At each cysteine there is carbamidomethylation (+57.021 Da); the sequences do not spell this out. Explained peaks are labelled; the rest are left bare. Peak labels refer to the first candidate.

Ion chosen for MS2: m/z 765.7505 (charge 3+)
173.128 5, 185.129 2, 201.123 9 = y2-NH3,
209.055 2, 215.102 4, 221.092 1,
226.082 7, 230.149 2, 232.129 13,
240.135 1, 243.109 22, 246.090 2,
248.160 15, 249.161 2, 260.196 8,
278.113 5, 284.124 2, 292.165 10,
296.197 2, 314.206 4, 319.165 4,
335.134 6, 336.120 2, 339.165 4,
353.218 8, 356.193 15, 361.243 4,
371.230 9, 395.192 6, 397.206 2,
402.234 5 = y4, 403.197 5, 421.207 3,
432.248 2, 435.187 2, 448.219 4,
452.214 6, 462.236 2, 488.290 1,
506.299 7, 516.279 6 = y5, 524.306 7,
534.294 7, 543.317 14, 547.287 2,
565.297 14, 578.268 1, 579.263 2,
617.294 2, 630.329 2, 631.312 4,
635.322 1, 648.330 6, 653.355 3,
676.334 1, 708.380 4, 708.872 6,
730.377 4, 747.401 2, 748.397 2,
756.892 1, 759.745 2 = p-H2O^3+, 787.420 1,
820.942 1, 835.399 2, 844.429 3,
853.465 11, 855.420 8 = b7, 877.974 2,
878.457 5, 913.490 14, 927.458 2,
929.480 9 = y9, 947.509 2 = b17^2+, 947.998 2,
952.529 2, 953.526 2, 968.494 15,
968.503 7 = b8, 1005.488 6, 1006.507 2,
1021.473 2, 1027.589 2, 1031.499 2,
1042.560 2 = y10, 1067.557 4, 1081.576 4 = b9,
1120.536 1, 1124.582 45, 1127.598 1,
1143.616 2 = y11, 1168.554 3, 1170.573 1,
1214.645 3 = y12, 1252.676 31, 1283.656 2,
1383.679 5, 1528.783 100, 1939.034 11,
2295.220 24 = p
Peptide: MRYVAAYLLATLGNNKNPSAK 90%
Modified residues: none; Elemental formula: C102H167N29O29S; Calculated mass: 2294.2205 Da; Bond coverage: 8 of 20; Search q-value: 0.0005; Order not shown by the fragments: M1-Y7, G13-K16, P18-K21

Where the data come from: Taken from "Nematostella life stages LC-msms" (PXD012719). The sample derives from Nematostella vectensis. The study compares proteomes, especially toxin abundances, across life stages of the sea anemone Nematostella vectensis. Unfertilized eggs (4 replicates) were re-run separately from other stages to avoid carry-over of abundant adult toxins, and one adult female sample was re-run for comparability with the earlier dataset. The proteins had been digested by trypsin. Instrument for these spectra: Q Exactive. Peaks come from MaxQuant's processed lists, in which most multiply charged fragments are given as 1+.